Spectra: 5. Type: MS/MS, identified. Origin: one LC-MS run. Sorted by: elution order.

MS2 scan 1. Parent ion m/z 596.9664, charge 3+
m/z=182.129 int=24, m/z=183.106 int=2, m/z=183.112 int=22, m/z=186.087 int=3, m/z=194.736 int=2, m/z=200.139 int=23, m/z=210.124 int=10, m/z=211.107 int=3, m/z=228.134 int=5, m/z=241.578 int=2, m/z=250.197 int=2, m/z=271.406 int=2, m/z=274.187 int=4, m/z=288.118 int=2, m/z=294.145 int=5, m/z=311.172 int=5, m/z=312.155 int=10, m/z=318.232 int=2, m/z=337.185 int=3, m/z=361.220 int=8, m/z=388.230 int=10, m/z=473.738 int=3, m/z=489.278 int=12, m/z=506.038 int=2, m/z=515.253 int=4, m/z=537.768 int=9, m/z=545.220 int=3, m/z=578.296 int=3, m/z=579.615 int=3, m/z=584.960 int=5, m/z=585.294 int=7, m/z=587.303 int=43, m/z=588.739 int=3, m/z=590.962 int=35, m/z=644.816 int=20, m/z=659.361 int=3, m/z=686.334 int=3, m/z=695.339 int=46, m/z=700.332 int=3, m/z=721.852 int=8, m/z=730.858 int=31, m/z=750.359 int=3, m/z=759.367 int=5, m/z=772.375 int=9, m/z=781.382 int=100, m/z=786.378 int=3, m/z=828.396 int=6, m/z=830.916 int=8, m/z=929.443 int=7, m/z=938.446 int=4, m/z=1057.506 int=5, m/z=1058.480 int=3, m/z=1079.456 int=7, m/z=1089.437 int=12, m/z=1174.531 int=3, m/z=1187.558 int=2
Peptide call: QVTATDVQTGERDNVR
Confidence: near certain, 99%
Precursor mass error: +0.7 ppm
Interpreted peaks:
m/z=182.129 int=24 assignment=n/a, m/z=183.106 int=2 assignment=n/a, m/z=183.112 int=22 assignment=n/a, m/z=186.087 int=3 assignment=n/a, m/z=194.736 int=2 assignment=n/a, m/z=200.139 int=23 assignment=a2, m/z=210.124 int=10 assignment=b2-H2O, m/z=211.107 int=3 assignment=b2-NH3, m/z=228.134 int=5 assignment=b2, m/z=241.578 int=2 assignment=n/a, m/z=250.197 int=2 assignment=n/a, m/z=271.406 int=2 assignment=n/a, m/z=274.187 int=4 assignment=y2, m/z=288.118 int=2 assignment=ATD internal, m/z=294.145 int=5 assignment=n/a, m/z=311.172 int=5 assignment=b3-H2O, m/z=312.155 int=10 assignment=b3-NH3, m/z=318.232 int=2 assignment=n/a, m/z=337.185 int=3 assignment=n/a, m/z=361.220 int=8 assignment=n/a, m/z=388.230 int=10 assignment=y3, m/z=473.738 int=3 assignment=y8++, m/z=489.278 int=12 assignment=n/a, m/z=506.038 int=2 assignment=n/a, m/z=515.253 int=4 assignment=n/a, m/z=537.768 int=9 assignment=y9++, m/z=545.220 int=3 assignment=n/a, m/z=578.296 int=3 assignment=y10-H2O++, m/z=579.615 int=3 assignment=n/a, m/z=584.960 int=5 assignment=n/a, m/z=585.294 int=7 assignment=n/a, m/z=587.303 int=43 assignment=y10++, m/z=588.739 int=3 assignment=n/a, m/z=590.962 int=35 assignment=precursor-H2O+++, m/z=644.816 int=20 assignment=y11++, m/z=659.361 int=3 assignment=y5, m/z=686.334 int=3 assignment=y12-H2O++, m/z=695.339 int=46 assignment=y12++, m/z=700.332 int=3 assignment=n/a, m/z=721.852 int=8 assignment=y13-H2O++, m/z=730.858 int=31 assignment=y13++, m/z=750.359 int=3 assignment=n/a, m/z=759.367 int=5 assignment=n/a, m/z=772.375 int=9 assignment=y14-H2O++, m/z=781.382 int=100 assignment=y14++, m/z=786.378 int=3 assignment=n/a, m/z=828.396 int=6 assignment=y7-NH3, m/z=830.916 int=8 assignment=y15++, m/z=929.443 int=7 assignment=y8-NH3, m/z=938.446 int=4 assignment=n/a, m/z=1057.506 int=5 assignment=y9-NH3, m/z=1058.480 int=3 assignment=n/a, m/z=1079.456 int=7 assignment=n/a, m/z=1089.437 int=12 assignment=n/a, m/z=1174.531 int=3 assignment=n/a, m/z=1187.558 int=2 assignment=n/a

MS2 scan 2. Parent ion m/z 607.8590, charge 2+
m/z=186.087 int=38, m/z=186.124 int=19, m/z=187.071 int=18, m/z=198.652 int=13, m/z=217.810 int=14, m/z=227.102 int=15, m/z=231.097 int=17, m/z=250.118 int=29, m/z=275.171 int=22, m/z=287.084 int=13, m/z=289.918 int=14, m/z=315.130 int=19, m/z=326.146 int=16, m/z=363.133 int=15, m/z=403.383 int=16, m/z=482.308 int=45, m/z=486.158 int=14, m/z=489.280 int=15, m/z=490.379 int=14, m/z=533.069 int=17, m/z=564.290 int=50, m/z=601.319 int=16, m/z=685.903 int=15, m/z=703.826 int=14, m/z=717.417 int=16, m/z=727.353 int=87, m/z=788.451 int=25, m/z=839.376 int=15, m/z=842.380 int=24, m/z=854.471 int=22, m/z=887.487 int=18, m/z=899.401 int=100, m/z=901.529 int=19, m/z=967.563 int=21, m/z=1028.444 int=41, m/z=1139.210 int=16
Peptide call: GKQIADTIIQK
Confidence: very likely, 90%
Precursor mass error: +0.3 ppm
Interpreted peaks:
m/z=186.087 int=38 assignment=n/a, m/z=186.124 int=19 assignment=b2, m/z=187.071 int=18 assignment=n/a, m/z=198.652 int=13 assignment=n/a, m/z=217.810 int=14 assignment=n/a, m/z=227.102 int=15 assignment=n/a, m/z=231.097 int=17 assignment=n/a, m/z=250.118 int=29 assignment=n/a, m/z=275.171 int=22 assignment=y2, m/z=287.084 int=13 assignment=n/a, m/z=289.918 int=14 assignment=n/a, m/z=315.130 int=19 assignment=n/a, m/z=326.146 int=16 assignment=n/a, m/z=363.133 int=15 assignment=n/a, m/z=403.383 int=16 assignment=n/a, m/z=482.308 int=45 assignment=n/a, m/z=486.158 int=14 assignment=n/a, m/z=489.280 int=15 assignment=n/a, m/z=490.379 int=14 assignment=n/a, m/z=533.069 int=17 assignment=n/a, m/z=564.290 int=50 assignment=n/a, m/z=601.319 int=16 assignment=n/a, m/z=685.903 int=15 assignment=n/a, m/z=703.826 int=14 assignment=n/a, m/z=717.417 int=16 assignment=y6, m/z=727.353 int=87 assignment=n/a, m/z=788.451 int=25 assignment=y7, m/z=839.376 int=15 assignment=n/a, m/z=842.380 int=24 assignment=n/a, m/z=854.471 int=22 assignment=n/a, m/z=887.487 int=18 assignment=n/a, m/z=899.401 int=100 assignment=n/a, m/z=901.529 int=19 assignment=y8, m/z=967.563 int=21 assignment=n/a, m/z=1028.444 int=41 assignment=n/a, m/z=1139.210 int=16 assignment=n/a
Likely interfering peptide: NAEGDYGFNAR, 2+, precursor 607.27. Ions: 186.087 b2, 315.130 b3, 564.290 y5, 727.353 y6, 842.380 y7, 899.401 y8, 1028.444 y9

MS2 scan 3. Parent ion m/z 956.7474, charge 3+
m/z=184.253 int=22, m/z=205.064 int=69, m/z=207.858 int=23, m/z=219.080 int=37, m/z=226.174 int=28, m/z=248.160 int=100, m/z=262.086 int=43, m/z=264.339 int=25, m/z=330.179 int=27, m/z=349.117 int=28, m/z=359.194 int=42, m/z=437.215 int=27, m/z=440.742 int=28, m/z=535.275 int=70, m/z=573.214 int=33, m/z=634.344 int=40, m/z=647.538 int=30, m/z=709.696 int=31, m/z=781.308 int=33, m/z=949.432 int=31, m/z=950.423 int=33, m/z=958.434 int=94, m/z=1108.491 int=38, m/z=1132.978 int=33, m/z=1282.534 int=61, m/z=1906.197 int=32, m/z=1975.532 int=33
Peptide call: GM[Oxidation]GSLGAM[Oxidation]SEPEGSSDRYFQDVSAETK
Confidence: very likely, 90%
Precursor mass error: -0.8 ppm
Interpreted peaks:
m/z=184.253 int=22 assignment=n/a, m/z=205.064 int=69 assignment=b2, m/z=207.858 int=23 assignment=n/a, m/z=219.080 int=37 assignment=AM[Oxidation] internal, m/z=226.174 int=28 assignment=n/a, m/z=248.160 int=100 assignment=y2, m/z=262.086 int=43 assignment=b3, m/z=264.339 int=25 assignment=n/a, m/z=330.179 int=27 assignment=n/a, m/z=349.117 int=28 assignment=b4, m/z=359.194 int=42 assignment=y3-H2O, m/z=437.215 int=27 assignment=n/a, m/z=440.742 int=28 assignment=n/a, m/z=535.275 int=70 assignment=y5, m/z=573.214 int=33 assignment=PEGSSD internal, m/z=634.344 int=40 assignment=y6, m/z=647.538 int=30 assignment=n/a, m/z=709.696 int=31 assignment=n/a, m/z=781.308 int=33 assignment=n/a, m/z=949.432 int=31 assignment=y17-H2O++, m/z=950.423 int=33 assignment=n/a, m/z=958.434 int=94 assignment=y17++, m/z=1108.491 int=38 assignment=n/a, m/z=1132.978 int=33 assignment=n/a, m/z=1282.534 int=61 assignment=n/a, m/z=1906.197 int=32 assignment=n/a, m/z=1975.532 int=33 assignment=n/a

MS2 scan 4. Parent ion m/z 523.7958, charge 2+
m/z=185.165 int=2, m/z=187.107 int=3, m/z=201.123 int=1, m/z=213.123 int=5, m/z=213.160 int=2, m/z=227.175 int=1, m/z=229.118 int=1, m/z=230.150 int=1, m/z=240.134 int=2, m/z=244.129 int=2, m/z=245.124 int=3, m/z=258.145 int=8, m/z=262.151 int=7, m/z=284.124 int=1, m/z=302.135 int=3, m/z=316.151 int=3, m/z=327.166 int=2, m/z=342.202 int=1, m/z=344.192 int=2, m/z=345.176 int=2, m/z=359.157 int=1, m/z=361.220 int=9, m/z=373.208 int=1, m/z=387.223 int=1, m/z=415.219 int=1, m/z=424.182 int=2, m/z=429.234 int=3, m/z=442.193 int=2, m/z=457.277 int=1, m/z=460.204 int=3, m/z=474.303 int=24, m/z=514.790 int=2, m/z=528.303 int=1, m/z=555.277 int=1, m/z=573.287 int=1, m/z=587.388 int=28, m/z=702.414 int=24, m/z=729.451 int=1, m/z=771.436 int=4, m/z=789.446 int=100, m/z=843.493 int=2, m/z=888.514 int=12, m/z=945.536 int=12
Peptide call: TGVSDILVSR
Confidence: near certain, 99%
Precursor mass error: +0.3 ppm
Interpreted peaks:
m/z=185.165 int=2 assignment=LV-CO internal, m/z=187.107 int=3 assignment=VS internal, m/z=201.123 int=1 assignment=DI-CO internal, m/z=213.123 int=5 assignment=n/a, m/z=213.160 int=2 assignment=LV internal, m/z=227.175 int=1 assignment=IL internal, m/z=229.118 int=1 assignment=DI internal, m/z=230.150 int=1 assignment=a3, m/z=240.134 int=2 assignment=b3-H2O, m/z=244.129 int=2 assignment=GVS internal, m/z=245.124 int=3 assignment=y2-NH3, m/z=258.145 int=8 assignment=b3, m/z=262.151 int=7 assignment=y2, m/z=284.124 int=1 assignment=VSD-H2O internal, m/z=302.135 int=3 assignment=VSD internal, m/z=316.151 int=3 assignment=SDI internal, m/z=327.166 int=2 assignment=b4-H2O, m/z=342.202 int=1 assignment=DIL internal, m/z=344.192 int=2 assignment=y3-NH3, m/z=345.176 int=2 assignment=b4, m/z=359.157 int=1 assignment=GVSD internal, m/z=361.220 int=9 assignment=y3, m/z=373.208 int=1 assignment=n/a, m/z=387.223 int=1 assignment=n/a, m/z=415.219 int=1 assignment=VSDI internal, m/z=424.182 int=2 assignment=n/a, m/z=429.234 int=3 assignment=SDIL internal, m/z=442.193 int=2 assignment=b5-H2O, m/z=457.277 int=1 assignment=y4-NH3, m/z=460.204 int=3 assignment=b5, m/z=474.303 int=24 assignment=y4, m/z=514.790 int=2 assignment=precursor-H2O++, m/z=528.303 int=1 assignment=n/a, m/z=555.277 int=1 assignment=b6-H2O, m/z=573.287 int=1 assignment=b6, m/z=587.388 int=28 assignment=y5, m/z=702.414 int=24 assignment=y6, m/z=729.451 int=1 assignment=n/a, m/z=771.436 int=4 assignment=y7-H2O, m/z=789.446 int=100 assignment=y7, m/z=843.493 int=2 assignment=n/a, m/z=888.514 int=12 assignment=y8, m/z=945.536 int=12 assignment=y9

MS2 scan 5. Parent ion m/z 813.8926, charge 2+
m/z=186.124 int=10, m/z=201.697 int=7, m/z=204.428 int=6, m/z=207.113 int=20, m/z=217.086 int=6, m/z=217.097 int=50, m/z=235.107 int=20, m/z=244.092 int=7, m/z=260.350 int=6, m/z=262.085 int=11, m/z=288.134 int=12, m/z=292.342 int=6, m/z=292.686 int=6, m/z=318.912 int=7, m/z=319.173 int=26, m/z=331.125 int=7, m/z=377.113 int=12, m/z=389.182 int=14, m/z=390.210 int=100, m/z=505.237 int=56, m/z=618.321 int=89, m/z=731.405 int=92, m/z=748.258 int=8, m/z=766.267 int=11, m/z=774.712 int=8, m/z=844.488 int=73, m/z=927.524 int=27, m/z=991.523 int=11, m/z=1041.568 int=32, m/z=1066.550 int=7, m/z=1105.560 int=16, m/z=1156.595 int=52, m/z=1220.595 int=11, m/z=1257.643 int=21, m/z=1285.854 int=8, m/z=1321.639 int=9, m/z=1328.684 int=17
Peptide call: FSATDNM[Oxidation]LIIDAGSR
Confidence: near certain, 99%
Precursor mass error: -0.8 ppm
Interpreted peaks:
m/z=186.124 int=10 assignment=n/a, m/z=201.697 int=7 assignment=n/a, m/z=204.428 int=6 assignment=n/a, m/z=207.113 int=20 assignment=a2, m/z=217.086 int=6 assignment=n/a, m/z=217.097 int=50 assignment=b2-H2O, m/z=235.107 int=20 assignment=b2, m/z=244.092 int=7 assignment=DAG internal, m/z=260.350 int=6 assignment=n/a, m/z=262.085 int=11 assignment=NM[Oxidation] internal, m/z=288.134 int=12 assignment=b3-H2O, m/z=292.342 int=6 assignment=n/a, m/z=292.686 int=6 assignment=n/a, m/z=318.912 int=7 assignment=n/a, m/z=319.173 int=26 assignment=y3, m/z=331.125 int=7 assignment=TDN internal, m/z=377.113 int=12 assignment=DNM[Oxidation] internal, m/z=389.182 int=14 assignment=b4-H2O, m/z=390.210 int=100 assignment=y4, m/z=505.237 int=56 assignment=y5, m/z=618.321 int=89 assignment=y6, m/z=731.405 int=92 assignment=y7, m/z=748.258 int=8 assignment=n/a, m/z=766.267 int=11 assignment=b7-NH3, m/z=774.712 int=8 assignment=n/a, m/z=844.488 int=73 assignment=y8, m/z=927.524 int=27 assignment=y9-CH4SO, m/z=991.523 int=11 assignment=y9, m/z=1041.568 int=32 assignment=y10-CH4SO, m/z=1066.550 int=7 assignment=n/a, m/z=1105.560 int=16 assignment=y10, m/z=1156.595 int=52 assignment=y11-CH4SO, m/z=1220.595 int=11 assignment=y11, m/z=1257.643 int=21 assignment=y12-CH4SO, m/z=1285.854 int=8 assignment=n/a, m/z=1321.639 int=9 assignment=y12, m/z=1328.684 int=17 assignment=y13-CH4SO

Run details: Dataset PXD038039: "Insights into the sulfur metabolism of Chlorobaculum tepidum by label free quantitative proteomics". The biological material was derived from Chlorobaculum tepidum TLS. Conditions of this sample: material: extracellular sulfur globules; time: 20 hours post incubation. Digestion of the proteins employed trypsin. The technique used to fragment the peptides was HCD.